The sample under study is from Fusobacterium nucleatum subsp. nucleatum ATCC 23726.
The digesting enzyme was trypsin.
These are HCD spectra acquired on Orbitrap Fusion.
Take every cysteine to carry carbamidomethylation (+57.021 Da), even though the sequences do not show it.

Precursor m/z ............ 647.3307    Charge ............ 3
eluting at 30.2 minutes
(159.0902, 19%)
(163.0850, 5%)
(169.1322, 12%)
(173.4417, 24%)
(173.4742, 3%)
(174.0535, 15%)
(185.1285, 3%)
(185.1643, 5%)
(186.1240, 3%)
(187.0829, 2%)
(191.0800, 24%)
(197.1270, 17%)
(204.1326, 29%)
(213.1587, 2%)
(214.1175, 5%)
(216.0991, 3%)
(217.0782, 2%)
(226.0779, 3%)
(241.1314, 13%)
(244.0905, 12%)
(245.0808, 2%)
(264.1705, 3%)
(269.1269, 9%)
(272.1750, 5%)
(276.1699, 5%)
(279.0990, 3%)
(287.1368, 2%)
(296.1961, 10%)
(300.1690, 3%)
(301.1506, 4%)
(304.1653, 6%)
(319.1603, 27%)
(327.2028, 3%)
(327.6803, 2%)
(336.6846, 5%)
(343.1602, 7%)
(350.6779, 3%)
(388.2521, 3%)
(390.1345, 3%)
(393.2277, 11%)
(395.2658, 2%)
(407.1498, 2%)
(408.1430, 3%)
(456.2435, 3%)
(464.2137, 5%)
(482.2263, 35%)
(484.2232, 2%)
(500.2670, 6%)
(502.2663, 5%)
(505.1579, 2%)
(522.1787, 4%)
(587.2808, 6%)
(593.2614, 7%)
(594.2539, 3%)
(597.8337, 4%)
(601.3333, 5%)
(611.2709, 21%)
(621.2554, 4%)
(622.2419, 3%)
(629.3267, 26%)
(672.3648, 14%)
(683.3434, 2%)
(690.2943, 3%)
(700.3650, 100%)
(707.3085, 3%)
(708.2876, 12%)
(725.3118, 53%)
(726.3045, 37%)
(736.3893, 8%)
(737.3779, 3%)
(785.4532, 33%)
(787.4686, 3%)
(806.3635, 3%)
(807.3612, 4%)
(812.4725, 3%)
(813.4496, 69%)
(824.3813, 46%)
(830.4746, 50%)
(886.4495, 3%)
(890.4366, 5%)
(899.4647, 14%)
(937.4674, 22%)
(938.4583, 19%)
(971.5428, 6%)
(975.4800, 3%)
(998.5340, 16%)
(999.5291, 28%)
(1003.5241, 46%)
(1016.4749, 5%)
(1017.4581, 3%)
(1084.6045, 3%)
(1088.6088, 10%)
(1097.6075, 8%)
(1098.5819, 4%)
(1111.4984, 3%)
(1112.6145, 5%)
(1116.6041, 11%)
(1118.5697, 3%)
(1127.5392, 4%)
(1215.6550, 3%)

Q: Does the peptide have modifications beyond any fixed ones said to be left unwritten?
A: Yes. To report: oxidation to kynurenine on W8.

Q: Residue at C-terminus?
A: Lysine [K].

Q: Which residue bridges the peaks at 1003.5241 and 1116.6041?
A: Spacing 113.0800 -> leucine or isoleucine (L/I), residue mass 113.0841.

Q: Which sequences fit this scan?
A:
  LTREEAIW[Trp->Kynurenin]LVNEYDGK (90%)

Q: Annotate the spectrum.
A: 204.1326 y2, 319.1603 y3, 482.2263 y4, 611.2709 y5, 725.3118 y6, 824.3813 y7, 937.4674 y8, 1127.5392 y9, 186.1240 b3^2, 629.3267 b5, 700.3650 b6, 813.4496 b7, 1003.5241 b8, 502.2663 b8^2, 1116.6041 b9, 301.1506 y3-H2O, 464.2137 y4-H2O, 593.2614 y5-H2O, 707.3085 y6-H2O, 708.2876 y6-NH3, 806.3635 y7-H2O, 807.3612 y7-NH3, 197.1270 b2-H2O, 683.3434 b6-NH3, 601.3333 a5, 672.3648 a6, 785.4532 a7, 1088.6088 a9, 185.1285 int(AI), 185.1643 int(LV-CO), 213.1587 int(LV), 214.1175 int(VN), 276.1699 int(IW[Trp->Kynurenin]-CO), 279.0990 int(YD), 304.1653 int(IW[Trp->Kynurenin]), 327.2028 int(LVN), 343.1602 int(VNE), 408.1430 int(EYD), 456.2435 int(LVNE), 159.0902 imm W

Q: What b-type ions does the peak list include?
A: b3, b5, b6, b7, b8 and b9.

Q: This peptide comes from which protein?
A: N-acetyl sugar amidotransferase (HMPREF0397_1941, D5RFF6), residues 309 to 324.